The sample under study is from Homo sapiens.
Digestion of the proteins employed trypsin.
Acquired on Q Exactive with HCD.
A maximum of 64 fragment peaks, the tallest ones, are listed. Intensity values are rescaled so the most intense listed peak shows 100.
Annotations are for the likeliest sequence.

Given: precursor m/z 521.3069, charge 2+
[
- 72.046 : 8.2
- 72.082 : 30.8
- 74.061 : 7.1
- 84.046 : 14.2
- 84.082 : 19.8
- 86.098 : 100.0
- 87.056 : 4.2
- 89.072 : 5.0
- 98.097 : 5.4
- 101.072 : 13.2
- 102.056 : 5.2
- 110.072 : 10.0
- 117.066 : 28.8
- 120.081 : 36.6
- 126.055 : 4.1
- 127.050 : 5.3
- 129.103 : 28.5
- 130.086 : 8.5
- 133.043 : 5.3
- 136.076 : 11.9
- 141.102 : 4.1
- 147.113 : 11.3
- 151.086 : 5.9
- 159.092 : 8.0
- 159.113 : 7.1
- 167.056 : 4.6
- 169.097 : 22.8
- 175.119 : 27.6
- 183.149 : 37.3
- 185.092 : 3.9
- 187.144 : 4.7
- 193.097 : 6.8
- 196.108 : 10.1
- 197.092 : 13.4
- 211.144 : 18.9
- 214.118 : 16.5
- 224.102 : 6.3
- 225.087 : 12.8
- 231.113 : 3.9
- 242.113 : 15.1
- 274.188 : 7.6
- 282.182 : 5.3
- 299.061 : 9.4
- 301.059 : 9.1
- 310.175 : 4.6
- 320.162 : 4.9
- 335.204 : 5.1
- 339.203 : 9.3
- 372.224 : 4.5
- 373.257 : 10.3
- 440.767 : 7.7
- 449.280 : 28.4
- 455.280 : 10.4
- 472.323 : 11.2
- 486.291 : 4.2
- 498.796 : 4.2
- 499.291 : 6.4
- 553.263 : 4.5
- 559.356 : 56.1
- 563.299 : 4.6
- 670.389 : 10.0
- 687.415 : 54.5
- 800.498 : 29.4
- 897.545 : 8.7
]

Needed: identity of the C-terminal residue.
Arginine (R).

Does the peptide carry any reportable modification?
Yes. Modification(s): carbamidomethylation on the N-terminus.

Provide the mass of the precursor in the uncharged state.
Mass (neutral) 1040.599 Da, computed as (m/z − 1.00728) × 2.

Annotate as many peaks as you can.
175.119 y1 +R | 274.188 y2 +V | 373.257 y3 +V | 472.323 y4 +V | 559.356 y5 +S | 687.415 y6 +Q | 800.498 y7 +L | 897.545 y8 +P | 449.280 y8 2+ | 242.113 b2 +[+57.0215]-SP | 670.389 y6-NH3 | 335.204 y6-H2O 2+ | 440.767 y8-NH3 2+ | 224.102 b2-H2O | 553.263 b5-NH3 | 117.066 a1 | 214.118 a2 | 183.149 internal-PL-CO | 211.144 internal-PL | 339.203 internal-PLQ | 72.082 imm V | 84.046 imm Q-NH3 | 86.098 imm L/I | 101.072 imm Q

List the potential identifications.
{"[+57.0215]-SPLQSVVVR": "good, 85%"}

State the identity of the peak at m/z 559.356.
m/z 559.356 is due to y5, that is, the last 5 residues (SVVVR), charge 1+.